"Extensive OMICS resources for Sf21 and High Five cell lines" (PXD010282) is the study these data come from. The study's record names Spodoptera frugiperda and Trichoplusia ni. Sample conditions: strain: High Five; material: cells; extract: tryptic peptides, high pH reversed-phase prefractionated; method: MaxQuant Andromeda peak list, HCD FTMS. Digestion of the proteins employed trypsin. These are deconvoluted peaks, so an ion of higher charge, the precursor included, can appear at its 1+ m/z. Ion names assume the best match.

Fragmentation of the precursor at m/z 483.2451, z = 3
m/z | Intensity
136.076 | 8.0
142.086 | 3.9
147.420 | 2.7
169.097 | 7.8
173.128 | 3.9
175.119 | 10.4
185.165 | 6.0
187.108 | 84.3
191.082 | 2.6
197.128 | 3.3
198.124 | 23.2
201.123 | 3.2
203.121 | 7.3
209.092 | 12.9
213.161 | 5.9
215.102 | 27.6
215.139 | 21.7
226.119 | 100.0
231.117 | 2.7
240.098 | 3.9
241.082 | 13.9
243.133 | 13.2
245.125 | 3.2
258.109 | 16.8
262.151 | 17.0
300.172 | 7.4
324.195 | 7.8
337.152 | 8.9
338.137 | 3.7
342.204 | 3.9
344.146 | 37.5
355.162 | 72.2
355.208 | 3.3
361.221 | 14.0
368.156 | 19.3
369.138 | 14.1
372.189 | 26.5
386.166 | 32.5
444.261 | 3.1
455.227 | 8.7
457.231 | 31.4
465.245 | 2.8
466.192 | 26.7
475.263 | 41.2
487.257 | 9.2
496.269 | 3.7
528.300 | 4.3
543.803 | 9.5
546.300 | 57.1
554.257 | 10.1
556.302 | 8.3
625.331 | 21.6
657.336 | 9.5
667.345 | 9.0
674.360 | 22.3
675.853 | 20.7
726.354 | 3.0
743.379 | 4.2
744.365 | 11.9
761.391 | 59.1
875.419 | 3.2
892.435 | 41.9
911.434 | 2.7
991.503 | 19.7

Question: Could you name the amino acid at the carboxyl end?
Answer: Arginine, symbol R.

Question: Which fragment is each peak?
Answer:
187.108: a2
761.391: y7
546.300: y5
892.435: y8
475.263: y4
344.146: b3
457.231: b4
215.102: b2
372.189: internal-ANVS
674.360: y6
215.139: internal-EI-28
991.503: y9
262.151: y2
361.221: y3
243.133: internal-EI
744.365: y7-17
175.119: y1
657.336: y6-17
556.302: b5
324.195: internal-VEI-18
203.121: internal-VM-28
185.165: internal-IV-28
213.161: internal-IV
528.300: a5
743.379: y7-18
342.204: internal-VEI
245.125: y2-17
231.117: internal-VM

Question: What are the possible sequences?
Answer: DVEIVMSQANVSR, 99%